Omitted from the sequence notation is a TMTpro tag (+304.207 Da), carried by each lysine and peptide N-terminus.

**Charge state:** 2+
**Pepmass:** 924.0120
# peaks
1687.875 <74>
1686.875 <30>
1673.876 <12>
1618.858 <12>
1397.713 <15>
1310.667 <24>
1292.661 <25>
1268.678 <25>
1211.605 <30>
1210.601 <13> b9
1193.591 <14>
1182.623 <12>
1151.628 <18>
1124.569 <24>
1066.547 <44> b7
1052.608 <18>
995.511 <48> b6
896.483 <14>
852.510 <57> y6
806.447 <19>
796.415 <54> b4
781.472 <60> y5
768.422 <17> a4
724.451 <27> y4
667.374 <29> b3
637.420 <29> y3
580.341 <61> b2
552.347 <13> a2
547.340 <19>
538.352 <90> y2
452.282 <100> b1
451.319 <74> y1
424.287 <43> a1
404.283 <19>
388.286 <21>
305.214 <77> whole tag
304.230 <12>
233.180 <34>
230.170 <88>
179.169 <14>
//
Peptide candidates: {"FQSEQAAGSVSK": "99%"}
Modifications: only the fixed ones
Elemental formula: C68[13C]14H133N17[15N]4O26
Theoretical neutral mass: 1846.0082 Da
Precursor error: +0.7 ppm
Protein match: Mitochondrial fission 1 protein (Fis1, Q9CQ92)
Species: Mus musculus
Residues whose order the peaks leave open: Q5-A6

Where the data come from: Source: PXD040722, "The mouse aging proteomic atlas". The sample derives from Mus musculus. The sample: strain: C57BL/6J; genotype: wild type; mixed in run: ages 6, 15, 24 and 30 months. Proteins were proteolysed with trypsin. Mass spectrometer: Orbitrap Fusion Lumos.